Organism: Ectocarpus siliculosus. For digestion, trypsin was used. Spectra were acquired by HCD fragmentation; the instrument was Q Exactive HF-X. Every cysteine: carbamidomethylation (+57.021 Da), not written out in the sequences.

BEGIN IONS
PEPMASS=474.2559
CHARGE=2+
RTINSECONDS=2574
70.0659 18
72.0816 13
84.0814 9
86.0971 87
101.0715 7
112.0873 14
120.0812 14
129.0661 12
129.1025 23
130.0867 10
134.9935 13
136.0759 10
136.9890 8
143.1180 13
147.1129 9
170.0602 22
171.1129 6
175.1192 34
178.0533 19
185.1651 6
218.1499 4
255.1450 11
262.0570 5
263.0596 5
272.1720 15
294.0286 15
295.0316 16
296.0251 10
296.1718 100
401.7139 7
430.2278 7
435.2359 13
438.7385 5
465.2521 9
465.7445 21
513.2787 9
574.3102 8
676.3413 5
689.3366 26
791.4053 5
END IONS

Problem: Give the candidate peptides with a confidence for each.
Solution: AGIDRYPR
Confidence: almost certain, 99%

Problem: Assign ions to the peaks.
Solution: 296.17 y4++; 86.10 imm L/I; 175.12 y1; 689.34 y5-NH3; 465.74 precursor-NH3++; 70.07 imm P; 272.17 y2; 112.09 imm R-NH3; 143.12 GI-CO internal; 435.24 y3; 129.07 b2; 255.15 y2-NH3; 136.08 imm Y; 465.25 precursor-H2O++; 513.28 b5; 574.31 y4-NH3; 101.07 a2; 401.71 y6-NH3++; 430.23 y7-NH3++; 171.11 GI internal; 676.34 b6; 438.74 y7++

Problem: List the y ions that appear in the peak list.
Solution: y1, y2, y3, y4 and y7.

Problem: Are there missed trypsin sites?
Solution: 1 altogether: after R5.

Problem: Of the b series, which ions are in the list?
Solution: b2, b5 and b6.

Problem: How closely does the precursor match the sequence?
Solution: Calculated m/z 474.2565 implies an error of -1.3 ppm.